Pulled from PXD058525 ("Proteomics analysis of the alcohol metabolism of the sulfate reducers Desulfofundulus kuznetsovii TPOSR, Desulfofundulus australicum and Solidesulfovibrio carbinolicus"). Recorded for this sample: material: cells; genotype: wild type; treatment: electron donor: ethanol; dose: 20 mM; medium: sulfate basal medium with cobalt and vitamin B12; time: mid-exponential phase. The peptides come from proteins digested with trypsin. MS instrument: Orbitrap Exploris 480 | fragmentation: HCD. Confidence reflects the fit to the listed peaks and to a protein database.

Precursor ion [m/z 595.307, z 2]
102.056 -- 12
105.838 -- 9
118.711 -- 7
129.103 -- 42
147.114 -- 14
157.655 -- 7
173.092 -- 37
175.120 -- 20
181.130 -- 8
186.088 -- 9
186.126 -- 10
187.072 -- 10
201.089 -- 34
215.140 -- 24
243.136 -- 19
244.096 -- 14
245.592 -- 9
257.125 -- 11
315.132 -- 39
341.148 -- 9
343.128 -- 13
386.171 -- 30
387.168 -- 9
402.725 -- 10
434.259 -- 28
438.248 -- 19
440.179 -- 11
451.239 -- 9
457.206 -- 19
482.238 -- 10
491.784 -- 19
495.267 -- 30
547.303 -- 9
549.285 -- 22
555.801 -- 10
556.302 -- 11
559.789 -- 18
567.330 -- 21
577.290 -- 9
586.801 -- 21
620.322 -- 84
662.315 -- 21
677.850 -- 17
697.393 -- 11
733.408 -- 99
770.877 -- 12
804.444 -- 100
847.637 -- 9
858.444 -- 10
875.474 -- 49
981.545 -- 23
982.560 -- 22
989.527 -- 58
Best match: AENAALADKMR [99%]
Mods: none
Formula: C48H84N16O17S
Explained intensity: 66%
Cleavages seen: 9 of 10
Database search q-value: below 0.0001
Assigned peaks: {"y(1)+": 175.120, "y(3)+": 434.259, "y(4)+": 549.285, "y(5)+": 620.322, "y(6)+": 733.408, "y(7)+": 804.444, "y(7)++": 402.725, "y(8)+": 875.474, "y(8)++": 438.248, "y(9)+": 989.527, "y(9)++": 495.267, "y(10)++": 559.789, "b(2)+": 201.089, "b(3)+": 315.132, "b(4)+": 386.171, "b(5)+": 457.206, "b(5)-NH3+": 440.179, "a(2)+": 173.092, "parent-NH3++": 586.801, "NA internal": 186.088, "AD internal": 187.072, "EN internal": 244.096, "NAA internal": 257.125, "imm. E": 102.056}